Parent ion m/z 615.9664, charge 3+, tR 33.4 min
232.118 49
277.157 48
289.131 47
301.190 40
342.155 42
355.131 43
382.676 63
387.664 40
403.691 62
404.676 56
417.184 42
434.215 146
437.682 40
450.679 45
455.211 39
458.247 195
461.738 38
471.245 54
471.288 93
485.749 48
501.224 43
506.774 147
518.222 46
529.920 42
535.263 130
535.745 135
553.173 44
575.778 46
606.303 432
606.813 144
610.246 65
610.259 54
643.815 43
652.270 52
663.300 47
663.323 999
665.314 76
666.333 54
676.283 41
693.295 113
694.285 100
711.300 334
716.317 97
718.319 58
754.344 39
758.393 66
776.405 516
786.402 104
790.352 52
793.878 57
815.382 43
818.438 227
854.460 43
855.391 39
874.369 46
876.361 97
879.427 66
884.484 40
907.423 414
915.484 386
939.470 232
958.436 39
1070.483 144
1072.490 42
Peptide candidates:
#1 SQHQETPVYLGATAGMR - very strong, 99%
Modified residues: none
Chemical formula: C78H124N24O26S
Calculated monoisotopic mass: 1844.8839 Da
Mass error: -3.6 ppm
Share of listed intensity explained: 56%
Backbone bonds with an ion: 9 of 16
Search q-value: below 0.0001
Source protein: Ectonucleoside triphosphate diphosphohydrolase 1 (ENTPD1, P49961)
Position in protein: 119-135
Species: Homo sapiens
Annotation: 289.13 -> y2-17 | 404.68 -> b7(2+) | 417.18 -> y4-17 | 434.22 -> y4 | 535.26 -> y5 | 535.75 -> b9(2+) | 606.30 -> y6 | 610.26 -> b5 | 663.32 -> y7 | 693.30 -> b6-18 | 694.29 -> b6-17 | 711.30 -> b6 | 758.39 -> y8-18 | 776.41 -> y8 | 790.35 -> b7-18 | 879.43 -> a8 | 907.42 -> b8 | 939.47 -> y9 | 1070.48 -> b9

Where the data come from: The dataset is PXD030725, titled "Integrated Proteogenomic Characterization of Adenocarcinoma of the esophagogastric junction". The sample was obtained from Homo sapiens. Experimental condition: material: esophagogastric junction tissue. Proteins were cut into peptides with trypsin. MS used: autoflex.